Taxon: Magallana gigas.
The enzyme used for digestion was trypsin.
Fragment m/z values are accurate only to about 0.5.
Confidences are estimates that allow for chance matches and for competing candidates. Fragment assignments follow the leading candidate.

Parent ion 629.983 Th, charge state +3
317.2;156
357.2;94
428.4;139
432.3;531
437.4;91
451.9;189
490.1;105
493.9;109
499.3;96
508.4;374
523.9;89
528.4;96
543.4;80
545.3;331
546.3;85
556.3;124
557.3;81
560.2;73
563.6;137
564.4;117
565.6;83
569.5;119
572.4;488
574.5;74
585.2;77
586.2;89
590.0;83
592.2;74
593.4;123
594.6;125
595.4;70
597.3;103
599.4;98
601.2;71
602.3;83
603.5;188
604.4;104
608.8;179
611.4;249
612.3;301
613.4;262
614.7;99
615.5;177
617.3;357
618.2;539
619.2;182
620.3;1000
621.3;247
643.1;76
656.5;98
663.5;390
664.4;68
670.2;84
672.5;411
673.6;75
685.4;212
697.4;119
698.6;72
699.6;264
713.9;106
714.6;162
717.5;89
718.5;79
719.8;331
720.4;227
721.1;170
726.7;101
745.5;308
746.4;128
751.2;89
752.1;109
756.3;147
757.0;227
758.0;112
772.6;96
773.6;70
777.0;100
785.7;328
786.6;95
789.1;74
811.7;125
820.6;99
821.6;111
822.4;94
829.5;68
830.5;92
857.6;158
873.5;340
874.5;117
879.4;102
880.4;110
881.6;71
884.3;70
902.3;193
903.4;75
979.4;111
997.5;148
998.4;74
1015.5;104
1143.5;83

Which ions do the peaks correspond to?
317.2 y3 +AAR, 432.3 y4 +D, 545.3 y5 +I, 745.5 y7 +LS, 873.5 y8 +Q, 493.9 y9++ +L, 757.0 y14++, 490.1 b5, 618.2 b6 +Q, 789.1 b8 +GN, 902.3 b9 +L, 451.9 b9++, 1015.5 b10 +L, 508.4 b10++, 1143.5 b11 +Q, 572.4 b11++, 672.5 b13++ +LS, 601.2 b6-NH3, 663.5 b13-H2O++, 719.8 b14-H2O++, 857.6 y16++ or b17++, 546.3 y5 iso1, 619.2 b6 iso1, 746.4 y7 iso1, 874.5 y8 iso1, 903.4 b9 iso1

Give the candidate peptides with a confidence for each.
  ACSNNQGNLLQLSIDAAR (prob. 99%)

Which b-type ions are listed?
b5, b6, b8, b9, b10, b11 and b13.